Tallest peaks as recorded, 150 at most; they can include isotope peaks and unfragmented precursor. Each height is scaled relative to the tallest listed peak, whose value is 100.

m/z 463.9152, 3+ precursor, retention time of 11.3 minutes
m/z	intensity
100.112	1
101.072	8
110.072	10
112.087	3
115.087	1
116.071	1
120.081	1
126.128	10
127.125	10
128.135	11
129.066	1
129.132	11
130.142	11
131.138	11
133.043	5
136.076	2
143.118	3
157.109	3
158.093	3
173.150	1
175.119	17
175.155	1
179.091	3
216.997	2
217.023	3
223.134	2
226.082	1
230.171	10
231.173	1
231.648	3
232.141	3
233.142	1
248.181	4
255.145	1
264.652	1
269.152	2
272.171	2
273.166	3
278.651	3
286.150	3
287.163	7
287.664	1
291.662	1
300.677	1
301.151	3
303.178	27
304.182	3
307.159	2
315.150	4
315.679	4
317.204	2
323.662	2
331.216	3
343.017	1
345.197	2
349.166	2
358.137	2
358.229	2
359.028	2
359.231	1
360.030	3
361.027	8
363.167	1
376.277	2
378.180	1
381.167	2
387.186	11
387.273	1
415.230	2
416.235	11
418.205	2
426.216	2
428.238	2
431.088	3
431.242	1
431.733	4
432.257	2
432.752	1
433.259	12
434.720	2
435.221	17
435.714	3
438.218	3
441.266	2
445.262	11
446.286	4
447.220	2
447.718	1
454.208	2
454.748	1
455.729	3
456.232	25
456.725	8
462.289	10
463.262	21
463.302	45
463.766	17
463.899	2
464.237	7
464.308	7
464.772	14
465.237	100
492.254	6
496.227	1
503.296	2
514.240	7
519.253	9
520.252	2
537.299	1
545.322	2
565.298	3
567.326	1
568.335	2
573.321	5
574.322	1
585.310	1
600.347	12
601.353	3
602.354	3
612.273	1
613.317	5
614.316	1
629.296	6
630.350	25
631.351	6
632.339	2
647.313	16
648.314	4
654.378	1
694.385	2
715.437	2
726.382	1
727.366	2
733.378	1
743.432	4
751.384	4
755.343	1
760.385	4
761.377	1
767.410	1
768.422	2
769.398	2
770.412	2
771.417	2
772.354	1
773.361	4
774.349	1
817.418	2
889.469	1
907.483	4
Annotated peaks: 175.12 y1 +R, 303.18 y2 +Q, 418.21 y3 +D, 519.25 y4 +T, 647.31 y5 +Q, 817.42 y7 +GL, 331.22 b1 +(+229.16)-T, 445.26 b2 +N, 573.32 b3 +Q, 743.43 b5 +GL, 157.11 y1-H2O, 158.09 y1-NH3, 286.15 y2-NH3, 629.30 y5-H2O, 428.24 b2-NH3, 613.32 b4-NH3, 545.32 a3, 101.07 imm. Q, 112.09 imm. R-NH3, 230.17 whole tag, 126.13 reporter, 127.13 reporter, 128.14 reporter, 129.13 reporter, 130.14 reporter, 131.14 reporter, 231.17 whole tag+i, 304.18 y2+i, 520.25 y4+i, 574.32 b3+i, 614.32 b4-NH3+i, 648.31 y5+i
Best hit: (+229.16)-TNQGLQTDQR
Conf.: 0.99
Other possibilities: -
Error: +1.9 ppm | Matched intensity: 27% | Backbone bonds with an ion: 8 of 9 | Organism: Rattus norvegicus | Precursor neutral mass: 1388.724 Da | Residues the ladder does not order: G4-L5

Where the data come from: The analysed material came from Rattus norvegicus. Sample details: material: adenohypophysis; multiplexed conditions: negative control and GnRH (gonadorelin) treated. Proteolytic enzyme: trypsin. Peptides were fragmented with HCD and the spectra were recorded on Q Exactive HF.